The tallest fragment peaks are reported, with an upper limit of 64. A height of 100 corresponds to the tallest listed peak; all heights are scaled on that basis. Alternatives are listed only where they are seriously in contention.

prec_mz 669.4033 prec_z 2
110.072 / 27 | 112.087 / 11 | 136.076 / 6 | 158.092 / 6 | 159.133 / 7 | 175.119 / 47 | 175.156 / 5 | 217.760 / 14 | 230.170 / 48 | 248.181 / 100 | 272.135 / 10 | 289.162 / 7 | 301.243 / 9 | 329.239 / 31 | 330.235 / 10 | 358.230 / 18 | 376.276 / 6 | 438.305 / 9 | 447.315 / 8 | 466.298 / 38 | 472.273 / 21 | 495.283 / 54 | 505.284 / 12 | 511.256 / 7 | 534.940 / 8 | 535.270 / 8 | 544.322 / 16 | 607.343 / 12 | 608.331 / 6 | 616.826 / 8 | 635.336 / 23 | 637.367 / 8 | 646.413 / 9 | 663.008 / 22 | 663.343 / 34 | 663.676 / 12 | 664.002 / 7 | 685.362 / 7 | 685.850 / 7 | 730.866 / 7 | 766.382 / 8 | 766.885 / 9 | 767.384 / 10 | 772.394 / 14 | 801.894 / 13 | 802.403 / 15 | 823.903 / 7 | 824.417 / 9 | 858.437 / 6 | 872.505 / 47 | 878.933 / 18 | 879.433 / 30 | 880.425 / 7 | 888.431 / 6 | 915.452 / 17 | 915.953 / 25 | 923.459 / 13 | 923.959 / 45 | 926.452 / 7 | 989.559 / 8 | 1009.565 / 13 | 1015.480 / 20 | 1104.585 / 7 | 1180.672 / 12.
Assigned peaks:
- 376.28: y1 +K(tmt)
- 447.32: y2 +A
- 646.41: y4 +AQ
- 872.51: y6 +PE
- 1009.57: y7 +H
- 505.28: y7++
- 329.24: b1 +(tmt)-V
- 466.30: b2 +H
- 301.24: a1
- 438.31: a2
- 110.07: immonium H
- 230.17: whole tag
Suggested sequence: (tmt)-VHPEAQAK(tmt)
Confidence: very high
Matched intensity: 24%
Bond coverage: 5 of 7
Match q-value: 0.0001
Measured neutral mass: 1336.792 Da
Order taken from the database: P3-E4, A5-Q6

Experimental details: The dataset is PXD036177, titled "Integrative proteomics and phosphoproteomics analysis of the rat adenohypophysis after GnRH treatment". The sample was prepared from Rattus norvegicus. For digestion, trypsin was used. Spectra were recorded on Q Exactive HF using HCD fragmentation.